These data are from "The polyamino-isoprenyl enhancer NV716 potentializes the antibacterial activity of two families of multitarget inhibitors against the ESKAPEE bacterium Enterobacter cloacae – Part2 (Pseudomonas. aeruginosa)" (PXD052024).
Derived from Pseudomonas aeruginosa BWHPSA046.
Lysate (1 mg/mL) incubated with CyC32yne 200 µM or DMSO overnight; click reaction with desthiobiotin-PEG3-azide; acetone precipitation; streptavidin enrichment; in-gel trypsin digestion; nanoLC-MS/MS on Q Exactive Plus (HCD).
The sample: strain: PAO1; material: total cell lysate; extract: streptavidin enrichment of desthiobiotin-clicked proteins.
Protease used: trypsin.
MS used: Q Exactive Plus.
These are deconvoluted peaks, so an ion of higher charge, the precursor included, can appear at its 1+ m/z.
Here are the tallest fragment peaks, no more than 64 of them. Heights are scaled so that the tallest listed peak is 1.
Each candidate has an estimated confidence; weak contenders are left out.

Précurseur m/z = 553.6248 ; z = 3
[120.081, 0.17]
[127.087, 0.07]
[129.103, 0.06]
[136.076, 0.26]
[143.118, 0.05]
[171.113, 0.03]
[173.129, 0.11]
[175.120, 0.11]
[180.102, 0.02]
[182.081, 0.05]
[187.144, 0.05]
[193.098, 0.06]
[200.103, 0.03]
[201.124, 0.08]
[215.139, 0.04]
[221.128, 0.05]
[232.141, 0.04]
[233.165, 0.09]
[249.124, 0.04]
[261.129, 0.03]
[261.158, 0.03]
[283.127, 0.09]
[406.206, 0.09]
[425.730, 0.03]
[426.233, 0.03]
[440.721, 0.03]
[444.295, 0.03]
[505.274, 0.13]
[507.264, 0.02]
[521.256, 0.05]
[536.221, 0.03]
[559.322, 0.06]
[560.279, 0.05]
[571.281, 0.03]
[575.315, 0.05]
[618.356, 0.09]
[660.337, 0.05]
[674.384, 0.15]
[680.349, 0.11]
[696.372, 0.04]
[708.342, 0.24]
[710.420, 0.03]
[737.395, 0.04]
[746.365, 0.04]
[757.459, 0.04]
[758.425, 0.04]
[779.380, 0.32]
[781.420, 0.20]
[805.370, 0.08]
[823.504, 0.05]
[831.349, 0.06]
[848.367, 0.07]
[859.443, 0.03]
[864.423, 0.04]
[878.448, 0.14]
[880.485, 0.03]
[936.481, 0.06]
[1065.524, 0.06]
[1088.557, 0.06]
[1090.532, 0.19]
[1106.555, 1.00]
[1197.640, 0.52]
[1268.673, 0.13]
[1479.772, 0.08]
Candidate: [Carbamidomethyl]-LRDEHAVYLVSSGR
Confidence: toss-up, 55%
Competing matches: LRD[Carbamidomethyl]EHAVYLVSSGR [long shot, 20%]; LRDE[Carbamidomethyl]HAVYLVSSGR [long shot, 15%]
Source protein: Aromatic-amino-acid aminotransferase (phhC, P43336)
Taxon: Pseudomonas aeruginosa
Precursor neutral mass: 1657.853 Da
Interpreted peaks, assuming the first:
- 175.120: y1+
- 232.141: y2+
- 406.206: y4+
- 505.274: y5+
- 618.356: y6+
- 781.420: y7+
- 880.485: y8+
- 171.113: b1+
- 571.281: b4+
- 708.342: b5+
- 779.380: b6+
- 878.448: b7+
- 521.256: b8++
- 143.118: a1+
- 680.349: a5+
- 136.076: imm. Y